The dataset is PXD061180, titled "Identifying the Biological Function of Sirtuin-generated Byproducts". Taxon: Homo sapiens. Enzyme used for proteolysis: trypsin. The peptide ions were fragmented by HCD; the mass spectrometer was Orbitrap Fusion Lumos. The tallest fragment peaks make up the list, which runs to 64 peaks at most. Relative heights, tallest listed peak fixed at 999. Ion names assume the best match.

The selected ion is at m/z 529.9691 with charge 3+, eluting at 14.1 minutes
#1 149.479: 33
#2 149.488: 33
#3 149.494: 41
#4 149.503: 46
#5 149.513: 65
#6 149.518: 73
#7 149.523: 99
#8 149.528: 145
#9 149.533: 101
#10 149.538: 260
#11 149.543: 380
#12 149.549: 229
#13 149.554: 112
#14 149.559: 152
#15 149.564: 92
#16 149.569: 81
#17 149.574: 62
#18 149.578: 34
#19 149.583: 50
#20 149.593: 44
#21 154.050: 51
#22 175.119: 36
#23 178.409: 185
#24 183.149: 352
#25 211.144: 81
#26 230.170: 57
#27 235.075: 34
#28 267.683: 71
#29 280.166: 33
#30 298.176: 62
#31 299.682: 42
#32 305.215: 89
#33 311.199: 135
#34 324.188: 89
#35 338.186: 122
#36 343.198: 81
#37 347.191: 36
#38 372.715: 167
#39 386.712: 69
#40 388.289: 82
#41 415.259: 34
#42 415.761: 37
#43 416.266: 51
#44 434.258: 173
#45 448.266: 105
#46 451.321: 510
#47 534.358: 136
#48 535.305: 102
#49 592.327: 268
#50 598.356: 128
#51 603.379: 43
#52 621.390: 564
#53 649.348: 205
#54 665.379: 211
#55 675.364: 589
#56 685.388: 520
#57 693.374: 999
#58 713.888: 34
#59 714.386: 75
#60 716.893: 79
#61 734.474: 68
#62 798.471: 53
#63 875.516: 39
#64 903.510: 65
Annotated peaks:
y2-CH4SO 2+: 267.683
PIS-H2O internal: 280.166
PIS internal: 298.176
y2 2+: 299.682
whole tag: 305.215
y3-CH4SO 2+: 311.199
y3 2+: 343.198
y5-CH4SO 2+: 416.266
b1: 434.258
y5 2+: 448.266
y1: 451.321
y2-CH4SO: 534.358
b2: 535.305
b3: 592.327
y2: 598.356
y3-CH4SO: 621.390
a4: 665.379
b4-H2O: 675.364
y3: 685.388
b4: 693.374
y4-CH4SO: 734.474
y4: 798.471
a6: 875.516
b6: 903.510
Ranking:
1. (+304.21)-ETGTPISM(+15.99)K(+304.21) (firm)
Formula: C56[13C]14H120N12[15N]4O22S | Error: +1.2 ppm | Matched intensity: 56% | Cleavages seen: 8 of 8 | Protein: DNA polymerase alpha catalytic subunit (POLA1, P09884) | Position in protein: 403-411 | Species: Homo sapiens | Observed mass: 1586.885 Da | Order taken from the database: none